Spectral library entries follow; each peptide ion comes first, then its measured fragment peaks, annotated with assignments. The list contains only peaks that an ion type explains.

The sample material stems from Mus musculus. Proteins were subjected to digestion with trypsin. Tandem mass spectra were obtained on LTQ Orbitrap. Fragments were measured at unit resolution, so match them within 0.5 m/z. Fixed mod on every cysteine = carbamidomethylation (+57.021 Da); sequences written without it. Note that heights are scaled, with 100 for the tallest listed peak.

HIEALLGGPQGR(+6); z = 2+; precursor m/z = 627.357
223.1:14(a2)  251.2:20(b2)  362.3:19(b3-H2O)
380.2:6(b3)  451.3:9(b4)  463.4:15(y4)
520.3:31(y5)  537.5:7(b11++)  564.4:25(b5)
565.4:9(b5 isotope)  577.4:64(y6)  578.6:14(y6 isotope)
618.2:60(p-H2O++)  677.5:37(b6)  678.4:10(b6 isotope)
690.4:43(y7)  691.6:11(y7 isotope)  734.4:18(b7)
791.4:8(b8)  803.6:23(y8)  874.6:27(y9)
875.7:8(y9 isotope)  1003.6:100(y10)  1004.6:34(y10 isotope)
1116.7:14(y11)
Match confidence: 0.99